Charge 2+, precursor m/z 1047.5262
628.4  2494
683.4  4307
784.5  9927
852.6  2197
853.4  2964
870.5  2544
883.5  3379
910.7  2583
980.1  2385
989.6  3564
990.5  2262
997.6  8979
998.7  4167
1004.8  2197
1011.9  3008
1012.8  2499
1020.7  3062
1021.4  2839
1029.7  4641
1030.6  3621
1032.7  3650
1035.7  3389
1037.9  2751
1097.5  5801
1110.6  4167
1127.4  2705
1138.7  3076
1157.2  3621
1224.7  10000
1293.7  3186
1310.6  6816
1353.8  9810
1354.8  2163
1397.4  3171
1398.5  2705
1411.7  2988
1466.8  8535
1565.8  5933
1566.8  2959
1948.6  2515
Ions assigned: [(683.4, "y5"), (784.5, "y6"), (883.5, "y7"), (997.6, "y8"), (1110.6, "y9"), (1224.7, "y10"), (1353.8, "y11"), (1466.8, "y12"), (1565.8, "y13"), (628.4, "b6"), (870.5, "b8"), (1097.5, "b10"), (1310.6, "b12"), (1411.7, "b13"), (852.6, "b8-H2O"), (853.4, "b8-NH3"), (1293.7, "b12-NH3"), (998.7, "y8+i"), (1354.8, "y11+i"), (1566.8, "y13+i")]
Likeliest peptide: DANEVVLENLNVTYEMIK [0.99]
Modifications: none | Theoretical neutral mass: 2093.0351 Da | Error: +1.3 ppm | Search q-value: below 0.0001 | Observed mass: 2093.038 Da | Order taken from the database: D1-V5, Y14-K18

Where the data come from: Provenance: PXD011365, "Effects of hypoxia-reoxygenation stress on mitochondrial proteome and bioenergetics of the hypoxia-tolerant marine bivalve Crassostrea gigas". The sample was prepared from Magallana gigas. Sample conditions: material: gill mitochondria; extract: phosphoprotein-enriched mitochondrial proteins. Digestion was done with trypsin. Low-resolution MS/MS; allow 0.5 m/z on fragment masses.